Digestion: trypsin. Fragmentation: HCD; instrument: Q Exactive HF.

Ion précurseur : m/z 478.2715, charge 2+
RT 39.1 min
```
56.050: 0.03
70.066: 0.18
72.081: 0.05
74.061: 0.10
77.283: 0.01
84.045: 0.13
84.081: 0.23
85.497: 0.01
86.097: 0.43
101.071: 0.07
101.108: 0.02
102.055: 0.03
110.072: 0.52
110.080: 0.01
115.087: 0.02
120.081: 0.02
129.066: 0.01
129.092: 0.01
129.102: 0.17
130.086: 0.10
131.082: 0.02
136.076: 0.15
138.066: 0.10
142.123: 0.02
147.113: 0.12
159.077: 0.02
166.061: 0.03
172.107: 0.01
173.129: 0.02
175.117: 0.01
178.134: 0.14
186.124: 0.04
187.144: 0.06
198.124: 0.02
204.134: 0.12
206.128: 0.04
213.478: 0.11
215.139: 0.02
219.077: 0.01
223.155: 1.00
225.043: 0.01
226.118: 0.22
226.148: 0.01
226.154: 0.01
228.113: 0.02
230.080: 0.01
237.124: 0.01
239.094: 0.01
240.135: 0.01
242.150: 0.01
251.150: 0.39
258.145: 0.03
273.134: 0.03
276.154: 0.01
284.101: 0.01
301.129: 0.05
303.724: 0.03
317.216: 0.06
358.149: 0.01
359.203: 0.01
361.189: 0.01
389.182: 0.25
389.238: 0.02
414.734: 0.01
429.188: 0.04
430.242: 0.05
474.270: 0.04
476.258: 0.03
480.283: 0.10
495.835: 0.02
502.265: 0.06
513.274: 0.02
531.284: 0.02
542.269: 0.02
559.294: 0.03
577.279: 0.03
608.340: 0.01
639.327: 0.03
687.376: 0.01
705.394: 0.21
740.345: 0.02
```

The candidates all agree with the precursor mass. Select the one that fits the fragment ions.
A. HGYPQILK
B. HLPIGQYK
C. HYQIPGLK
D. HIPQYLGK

D

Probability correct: 99%
Annotated peaks:
ion	m/z
y1	147.11
y2	204.13
y3	317.22
y4	480.28
y5	608.34
y6	705.39
b2	251.15
b4	476.26
b5	639.33
y1-H2O	129.10
y1-NH3	130.09
y2-H2O	186.12
a2	223.16
internal PQ-CO	198.12
internal PQ	226.12
internal PQY	389.18
internal IPQY	502.27
immonium P	70.07
immonium Q-NH3	84.05
immonium K-NH3	84.08
immonium L/I	86.10
immonium Q	101.07
immonium K	101.11
immonium H	110.07
immonium Y	136.08